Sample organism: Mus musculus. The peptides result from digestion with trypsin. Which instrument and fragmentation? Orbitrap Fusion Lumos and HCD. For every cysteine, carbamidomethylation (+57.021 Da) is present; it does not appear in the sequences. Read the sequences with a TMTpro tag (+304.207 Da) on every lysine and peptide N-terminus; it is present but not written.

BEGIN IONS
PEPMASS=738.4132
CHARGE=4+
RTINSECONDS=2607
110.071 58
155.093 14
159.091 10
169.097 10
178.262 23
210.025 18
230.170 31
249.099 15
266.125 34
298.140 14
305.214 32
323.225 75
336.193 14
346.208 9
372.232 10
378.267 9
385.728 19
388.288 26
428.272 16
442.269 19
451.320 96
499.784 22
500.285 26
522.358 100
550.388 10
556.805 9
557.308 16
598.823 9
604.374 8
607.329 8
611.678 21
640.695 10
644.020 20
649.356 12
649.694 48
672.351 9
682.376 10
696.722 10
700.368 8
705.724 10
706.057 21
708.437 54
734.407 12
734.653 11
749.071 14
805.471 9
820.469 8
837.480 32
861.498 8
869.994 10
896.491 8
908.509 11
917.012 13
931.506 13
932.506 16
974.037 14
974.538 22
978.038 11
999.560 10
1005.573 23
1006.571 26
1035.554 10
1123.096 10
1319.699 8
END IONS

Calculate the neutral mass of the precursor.
2949.624 Da, i.e. (m/z − 1.00728) × 4.

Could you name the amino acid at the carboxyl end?
Lysine, i.e. K.

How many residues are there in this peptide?
The peptide is 18 residues long.

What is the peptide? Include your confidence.
HQTVLDNTEGKNPAEWAK (prob. 99%)

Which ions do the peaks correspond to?
522.36 [y2], 451.32 [y1], 110.07 [immonium H], 708.44 [y3], 837.48 [y4], 305.21 [tag ion], 1006.57 [y6 13C], 500.29 [b6++ 13C], 1005.57 [y6], 499.78 [b6++], 385.73 [b4++], 442.27 [b1], 336.19 [b3++], 298.14 [PAE internal], 649.36 [b12+++], 908.51 [y5], 159.09 [immonium W], 169.10 [PA internal], 346.21 [y3-NH3++], 556.81 [b7++], 604.37 [GKN internal], 607.33 [b8++], 700.37 [b10++]

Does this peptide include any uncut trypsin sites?
1 found, after K11.

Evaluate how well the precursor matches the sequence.
Against the calculated m/z of 738.4105, the error is +3.6 ppm.

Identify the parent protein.
Serotransferrin (Tf, Q921I1), residues 555 to 572; number of other genes with the same peptide: 1.